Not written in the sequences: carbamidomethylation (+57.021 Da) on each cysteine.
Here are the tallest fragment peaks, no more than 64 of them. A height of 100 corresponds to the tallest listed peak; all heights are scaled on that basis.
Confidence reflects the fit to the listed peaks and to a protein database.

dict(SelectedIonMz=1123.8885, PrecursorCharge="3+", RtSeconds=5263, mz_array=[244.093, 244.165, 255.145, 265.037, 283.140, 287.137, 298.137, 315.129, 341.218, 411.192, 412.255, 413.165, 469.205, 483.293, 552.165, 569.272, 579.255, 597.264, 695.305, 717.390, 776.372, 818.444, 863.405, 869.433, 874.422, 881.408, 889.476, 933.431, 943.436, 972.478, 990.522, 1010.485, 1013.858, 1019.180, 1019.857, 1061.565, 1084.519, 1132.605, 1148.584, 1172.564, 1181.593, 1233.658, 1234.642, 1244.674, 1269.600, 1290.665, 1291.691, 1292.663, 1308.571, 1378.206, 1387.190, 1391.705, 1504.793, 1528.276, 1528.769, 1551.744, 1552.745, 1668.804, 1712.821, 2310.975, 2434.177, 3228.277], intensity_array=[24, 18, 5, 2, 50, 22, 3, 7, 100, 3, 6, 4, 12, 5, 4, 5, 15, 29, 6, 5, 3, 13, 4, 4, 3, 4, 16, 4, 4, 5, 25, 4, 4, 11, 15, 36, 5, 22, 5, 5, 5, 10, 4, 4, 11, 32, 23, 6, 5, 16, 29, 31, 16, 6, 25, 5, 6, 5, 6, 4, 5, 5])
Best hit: GEGAPGQPAEDSVKQEGLDLTGTAATATSFAAPPK
Confidence: 0.99
Formula: C144H229N39O54
Source protein: Forkhead box protein P4 (FOXP4, Q8IVH2)
Neutral mass: 3368.644 Da
Stretches of unproven order: G1-G3, P5-G6, P8-D19, S29-F30, P34-K35
Fragment matches:
| m/z | ion |
|---|---|
| 341.218 | y3 |
| 283.140 | internal PGQ |
| 1061.565 | y11 |
| 1290.665 | y14 |
| 1391.705 | y15 |
| 1387.190 | y28^2 |
| 597.264 | b7 |
| 990.522 | y10 |
| 244.093 | b3 |
| 287.137 | a4 |
| 1132.605 | y12 |
| 244.165 | y2 |
| 1504.793 | y16 |
| 1378.206 | y28-H2O^2 |
| 889.476 | y9 |
| 579.255 | b7-H2O |
| 818.444 | y8 |
| 469.205 | b6 |
| 1233.658 | y13 |
| 315.129 | b4 |
| 412.255 | y4 |
| 1528.276 | y31^2 |
| 717.390 | y7 |
| 483.293 | y5 |
| 413.165 | internal PAED |
| 933.431 | b19^2 |
| 298.137 | internal PAE |

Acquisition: Taxon: Homo sapiens. Conditions of this sample: method: label-free. Proteins were digested with trypsin. These are HCD spectra.